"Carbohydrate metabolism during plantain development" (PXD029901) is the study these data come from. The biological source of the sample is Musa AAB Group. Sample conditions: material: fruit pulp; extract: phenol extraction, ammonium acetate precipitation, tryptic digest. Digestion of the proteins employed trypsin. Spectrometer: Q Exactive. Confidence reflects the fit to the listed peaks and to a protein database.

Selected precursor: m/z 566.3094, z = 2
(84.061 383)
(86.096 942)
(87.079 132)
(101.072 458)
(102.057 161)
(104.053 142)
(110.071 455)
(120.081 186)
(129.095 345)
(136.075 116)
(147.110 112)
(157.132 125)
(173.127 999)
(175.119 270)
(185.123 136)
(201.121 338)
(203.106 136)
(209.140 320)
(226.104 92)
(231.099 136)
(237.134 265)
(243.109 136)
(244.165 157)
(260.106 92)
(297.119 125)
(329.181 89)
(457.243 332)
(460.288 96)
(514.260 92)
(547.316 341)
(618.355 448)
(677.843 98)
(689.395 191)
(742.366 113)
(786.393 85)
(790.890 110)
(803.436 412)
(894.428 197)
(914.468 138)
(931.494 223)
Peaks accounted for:
| m/z | ion |
|---|---|
| 86.10 | L/I immonium |
| 101.07 | Q immonium |
| 173.13 | a2 |
| 175.12 | y1 |
| 201.12 | b2 |
| 243.11 | internal-QN |
| 329.18 | b3 |
| 457.24 | y9-H2O^2+ |
| 460.29 | y4 |
| 514.26 | b5 |
| 547.32 | y5 |
| 618.36 | y6 |
| 689.40 | y7 |
| 803.44 | y8 |
| 914.47 | y9-NH3 |
| 931.49 | y9 |
Likeliest peptide: SIQNAASSVVR
Certainty: very high
PTMs: none; Formula: C46H82N16O17; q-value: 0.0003; Neutral mass: 1130.604 Da